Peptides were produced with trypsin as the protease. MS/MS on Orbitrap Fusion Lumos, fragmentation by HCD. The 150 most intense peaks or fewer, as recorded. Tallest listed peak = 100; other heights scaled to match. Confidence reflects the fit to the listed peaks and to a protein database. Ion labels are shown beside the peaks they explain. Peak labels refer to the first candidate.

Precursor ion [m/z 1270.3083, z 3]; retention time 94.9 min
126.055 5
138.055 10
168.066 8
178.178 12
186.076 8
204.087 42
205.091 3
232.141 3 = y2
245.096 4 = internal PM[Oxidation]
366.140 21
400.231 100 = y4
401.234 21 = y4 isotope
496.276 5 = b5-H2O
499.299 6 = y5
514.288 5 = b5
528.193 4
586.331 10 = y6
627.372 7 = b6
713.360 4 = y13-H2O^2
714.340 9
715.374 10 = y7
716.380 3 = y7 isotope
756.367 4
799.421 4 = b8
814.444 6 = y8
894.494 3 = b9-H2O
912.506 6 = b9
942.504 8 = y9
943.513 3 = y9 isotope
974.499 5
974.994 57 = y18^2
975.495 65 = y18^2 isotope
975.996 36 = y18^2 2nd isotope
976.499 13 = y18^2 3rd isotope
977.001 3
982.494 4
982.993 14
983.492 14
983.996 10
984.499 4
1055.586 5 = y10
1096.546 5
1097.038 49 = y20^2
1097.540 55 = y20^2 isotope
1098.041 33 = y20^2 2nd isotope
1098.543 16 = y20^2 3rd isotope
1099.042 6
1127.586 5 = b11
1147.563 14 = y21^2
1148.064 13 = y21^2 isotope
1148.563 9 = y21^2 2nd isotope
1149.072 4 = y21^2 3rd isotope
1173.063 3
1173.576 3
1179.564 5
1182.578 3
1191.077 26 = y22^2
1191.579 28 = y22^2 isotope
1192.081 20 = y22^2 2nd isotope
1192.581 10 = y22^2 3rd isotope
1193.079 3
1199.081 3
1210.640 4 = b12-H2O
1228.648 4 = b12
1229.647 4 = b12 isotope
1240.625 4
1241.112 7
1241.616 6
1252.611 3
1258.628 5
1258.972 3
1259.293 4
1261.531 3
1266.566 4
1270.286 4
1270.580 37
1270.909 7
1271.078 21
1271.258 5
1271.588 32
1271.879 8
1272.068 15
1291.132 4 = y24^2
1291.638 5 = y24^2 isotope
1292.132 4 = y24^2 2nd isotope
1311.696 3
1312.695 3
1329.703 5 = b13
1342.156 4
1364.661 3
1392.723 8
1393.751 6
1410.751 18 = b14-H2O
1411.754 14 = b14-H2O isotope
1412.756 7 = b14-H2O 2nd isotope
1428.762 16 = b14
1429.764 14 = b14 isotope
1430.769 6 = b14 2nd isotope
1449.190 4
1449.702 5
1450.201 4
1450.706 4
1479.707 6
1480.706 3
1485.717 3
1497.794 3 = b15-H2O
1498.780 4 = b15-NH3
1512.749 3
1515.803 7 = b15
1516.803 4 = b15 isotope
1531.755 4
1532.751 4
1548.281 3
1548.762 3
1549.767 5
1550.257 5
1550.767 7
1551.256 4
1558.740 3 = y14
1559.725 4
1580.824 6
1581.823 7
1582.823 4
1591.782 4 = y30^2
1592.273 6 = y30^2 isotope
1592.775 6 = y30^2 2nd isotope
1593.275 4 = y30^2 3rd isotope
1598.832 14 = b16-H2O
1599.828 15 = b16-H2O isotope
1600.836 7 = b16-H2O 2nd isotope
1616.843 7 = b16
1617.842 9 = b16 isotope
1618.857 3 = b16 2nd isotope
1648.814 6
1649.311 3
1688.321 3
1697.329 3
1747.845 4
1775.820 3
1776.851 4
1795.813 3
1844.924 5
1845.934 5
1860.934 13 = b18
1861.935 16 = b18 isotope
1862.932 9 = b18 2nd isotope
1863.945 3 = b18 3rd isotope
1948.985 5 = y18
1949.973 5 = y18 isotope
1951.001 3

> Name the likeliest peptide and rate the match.
EALSIIGDINTTTVSTPM[Oxidation]PPPVDDSWLQVQ[Deamidated]SVPAGR
Confidence in the match: firm
Could also be: none close

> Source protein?
Dynamin-1 (DNM1, Q05193, Homo sapiens), residues 737 to 772 (not unique: other genes encoding it, 1).

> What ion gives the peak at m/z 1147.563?
m/z 1147.563: y21^2, the last 21 residues (TPMPPPVDDSWLQVQSVPAGR), charge 2+.

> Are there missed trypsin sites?
No site was missed.